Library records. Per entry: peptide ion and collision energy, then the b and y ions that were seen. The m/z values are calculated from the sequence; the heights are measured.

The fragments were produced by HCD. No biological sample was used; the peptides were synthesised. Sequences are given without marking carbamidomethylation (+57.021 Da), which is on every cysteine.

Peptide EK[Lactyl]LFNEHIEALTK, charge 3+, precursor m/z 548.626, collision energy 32
- 147.113 : 73 y1
- 248.160 : 47 y2
- 330.166 : 26 b2
- 337.708 : 1 y6^2+
- 352.684 : 1 b5^2+
- 361.245 : 8 y3
- 406.237 : 12 y7^2+
- 432.282 : 17 y4
- 443.250 : 8 b3
- 470.759 : 7 y8^2+
- 485.735 : 1 b7^2+
- 527.780 : 59 y9^2+
- 561.324 : 30 y5
- 590.318 : 3 b4
- 601.314 : 100 y10^2+
- 606.798 : 20 b9^2+
- 642.317 : 13 b10^2+
- 657.856 : 91 y11^2+
- 674.408 : 26 y6
- 698.859 : 1 b11^2+
- 704.361 : 6 b5
- 811.467 : 33 y7
- 833.404 : 1 b6
- 940.510 : 13 y8
- 1054.553 : 12 y9
- 1201.621 : 2 y10
- 1212.589 : 1 b9
- 1283.627 : 1 b10

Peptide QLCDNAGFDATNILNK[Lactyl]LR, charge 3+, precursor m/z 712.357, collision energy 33
- 175.119 : 21 y1
- 242.150 : 9 b2
- 288.203 : 13 y2
- 358.227 : 2 y5^2+
- 402.181 : 17 b3
- 488.319 : 12 y3
- 602.362 : 55 y4
- 631.250 : 2 b5
- 715.446 : 100 y5
- 759.309 : 7 b7
- 828.530 : 27 y6
- 942.573 : 36 y7
- 1043.621 : 19 y8
- 1114.658 : 6 y9
- 1229.685 : 8 y10
- 1376.753 : 1 y11
- 1433.775 : 1 y12

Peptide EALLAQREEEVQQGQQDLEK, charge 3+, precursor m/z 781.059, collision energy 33
- 147.113 : 100 y1
- 201.087 : 95 b2
- 276.155 : 20 y2
- 314.171 : 49 b3
- 389.239 : 19 y3
- 504.266 : 28 y4
- 632.325 : 29 y5
- 817.405 : 87 y7
- 858.413 : 16 y14^2+
- 911.495 : 14 b8
- 945.464 : 40 y8
- 957.961 : 73 y16^2+
- 1014.503 : 32 y17^2+
- 1040.537 : 15 b9
- 1071.045 : 14 y18^2+
- 1073.522 : 23 y9
- 1169.580 : 69 b10
- 1268.648 : 41 b11
- 1396.707 : 24 b12

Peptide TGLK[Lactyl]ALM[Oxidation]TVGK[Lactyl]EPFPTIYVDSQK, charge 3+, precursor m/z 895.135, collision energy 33
- 147.113 : 9 y1
- 181.605 : 17 y3^2+
- 272.160 : 5 b3
- 275.171 : 4 y2
- 362.203 : 13 y3
- 452.744 : 2 b8^2+
- 472.277 : 12 b4
- 477.230 : 16 y4
- 525.777 : 24 y9^2+
- 543.314 : 14 b5
- 576.299 : 16 y5
- 599.311 : 2 y10^2+
- 656.398 : 17 b6
- 739.362 : 34 y6
- 803.433 : 10 b7
- 852.446 : 19 y7
- 890.462 : 4 y15^2+
- 904.481 : 7 b8
- 953.494 : 16 y8
- 1003.549 : 10 b9
- 1050.547 : 100 y9
- 1060.571 : 7 b10
- 1161.600 : 3 b20^2+
- 1197.615 : 9 y10
- 1206.622 : 4 y20^2+
- 1294.668 : 68 y11
- 1389.729 : 5 b12
- 1423.710 : 5 y12